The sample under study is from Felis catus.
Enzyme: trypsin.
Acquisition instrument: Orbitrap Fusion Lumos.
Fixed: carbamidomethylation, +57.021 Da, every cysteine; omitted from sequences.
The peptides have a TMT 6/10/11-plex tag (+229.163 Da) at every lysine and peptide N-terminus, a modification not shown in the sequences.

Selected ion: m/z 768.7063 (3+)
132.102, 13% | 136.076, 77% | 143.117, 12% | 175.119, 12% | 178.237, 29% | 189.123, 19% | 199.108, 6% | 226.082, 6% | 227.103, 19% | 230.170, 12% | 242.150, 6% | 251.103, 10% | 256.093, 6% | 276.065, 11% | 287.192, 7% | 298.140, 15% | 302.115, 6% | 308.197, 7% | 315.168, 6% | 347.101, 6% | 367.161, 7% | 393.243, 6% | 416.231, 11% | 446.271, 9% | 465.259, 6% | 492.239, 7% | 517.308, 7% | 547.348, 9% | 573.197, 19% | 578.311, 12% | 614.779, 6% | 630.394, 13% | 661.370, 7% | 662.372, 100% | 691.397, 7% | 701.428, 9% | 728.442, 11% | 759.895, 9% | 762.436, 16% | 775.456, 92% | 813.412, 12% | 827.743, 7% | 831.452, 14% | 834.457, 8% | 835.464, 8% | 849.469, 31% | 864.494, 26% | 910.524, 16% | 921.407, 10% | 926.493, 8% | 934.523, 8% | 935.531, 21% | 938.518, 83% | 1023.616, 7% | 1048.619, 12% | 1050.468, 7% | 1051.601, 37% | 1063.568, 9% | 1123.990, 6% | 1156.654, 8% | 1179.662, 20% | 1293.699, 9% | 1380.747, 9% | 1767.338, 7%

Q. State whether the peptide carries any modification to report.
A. No.

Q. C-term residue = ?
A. It is leucine or isoleucine (L/I).

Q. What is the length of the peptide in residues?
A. The peptide is 18 residues long.

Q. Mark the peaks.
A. 132.102 y_1+, 136.076 immonium Y, 189.123 y_2+, 199.108 internal PE-CO, 227.103 internal PE, 230.170 tag ion, 242.150 internal LQ, 276.065 internal CD, 287.192 b_1+, 298.140 internal PEA, 347.101 internal ACD, 547.348 b_3+, 573.197 internal PEACD, 662.372 b_4+, 775.456 b_5+, 910.524 a_6+, 938.518 b_6+, 1051.601 b_7+, 1179.662 b_8+, 1293.699 b_9+, 1380.747 b_10+

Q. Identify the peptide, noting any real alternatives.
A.
1. GFLDLYLQNSPEACDYGL [0.99]
Further peaks fit a co-eluting peptide: ANYLASPPLVIAYAIAGTIR, 3+, precursor 768.45. Ions: 175.119 y_1+, 446.271 y_4+, 517.308 y_5+, 578.311 b_3+, 630.394 y_6+, 691.397 b_4+, 701.428 y_7+, 762.436 b_5+, 849.469 b_6+, 864.494 y_8+, 935.531 y_9+, 1048.619 y_10+, 1156.654 b_9+